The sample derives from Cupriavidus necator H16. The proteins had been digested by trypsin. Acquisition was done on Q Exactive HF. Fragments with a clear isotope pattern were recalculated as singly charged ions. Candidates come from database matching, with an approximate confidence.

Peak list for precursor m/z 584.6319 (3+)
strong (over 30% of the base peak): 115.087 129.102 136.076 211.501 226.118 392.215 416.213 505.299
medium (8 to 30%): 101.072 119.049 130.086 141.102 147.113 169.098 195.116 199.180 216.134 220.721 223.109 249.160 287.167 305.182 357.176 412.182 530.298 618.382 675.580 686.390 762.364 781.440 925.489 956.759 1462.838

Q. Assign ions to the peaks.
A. 147.113 -> y1 +K, 305.182 -> y3 +GT, 392.215 -> y4 +S, 505.299 -> y5 +I, 618.382 -> y6 +L, 781.440 -> y7 +Y, 925.489 -> y9 +GS, 216.134 -> b2 +SK, 287.167 -> b3 +A, 416.213 -> b4 +E, 129.102 -> y1-H2O, 130.086 -> y1-NH3, 226.118 -> int. PQ, 412.182 -> int. PQAD, 101.072 -> Q immonium, 136.076 -> Y immonium

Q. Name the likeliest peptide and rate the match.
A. SKAEPQADGSYLISGTK 0.99

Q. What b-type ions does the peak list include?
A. b2, b3 and b4.

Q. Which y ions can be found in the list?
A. y1, y3, y4, y5, y6, y7 and y9.